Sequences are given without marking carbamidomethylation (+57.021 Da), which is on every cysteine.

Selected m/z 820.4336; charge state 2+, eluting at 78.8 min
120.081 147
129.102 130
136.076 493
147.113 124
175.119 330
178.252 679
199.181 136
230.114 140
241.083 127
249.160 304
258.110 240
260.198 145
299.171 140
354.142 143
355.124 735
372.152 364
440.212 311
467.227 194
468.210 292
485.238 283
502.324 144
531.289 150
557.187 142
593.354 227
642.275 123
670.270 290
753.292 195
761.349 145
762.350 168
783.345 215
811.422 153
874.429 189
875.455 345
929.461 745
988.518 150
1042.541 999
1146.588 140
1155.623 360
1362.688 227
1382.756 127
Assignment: QENLIIGN(-17.03)GTDEILK
Estimated confidence: fair
Observed mass: 1638.853 Da
Ions assigned:
| m/z | ion |
|---|---|
| 129.102 | y1-H2O |
| 147.113 | y1 |
| 230.114 | a2 |
| 241.083 | b2-NH3 |
| 258.110 | b2 |
| 260.198 | y2 |
| 354.142 | b3-H2O |
| 355.124 | b3-NH3 |
| 372.152 | b3 |
| 467.227 | b4-H2O |
| 468.210 | b4-NH3 |
| 485.238 | b4 |
| 502.324 | y4 |
| 811.422 | p-H2O++ |
| 929.461 | y9 |
| 1042.541 | y10 |
| 1155.623 | y11 |
| 1382.756 | y13 |

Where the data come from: Sample from Moorella thermoacetica ATCC 39073. Experimental condition: strain: ATCC 39073. The peptides result from digestion with trypsin. For these measurements the instrument was Orbitrap Fusion Lumos and fragmentation was done by HCD.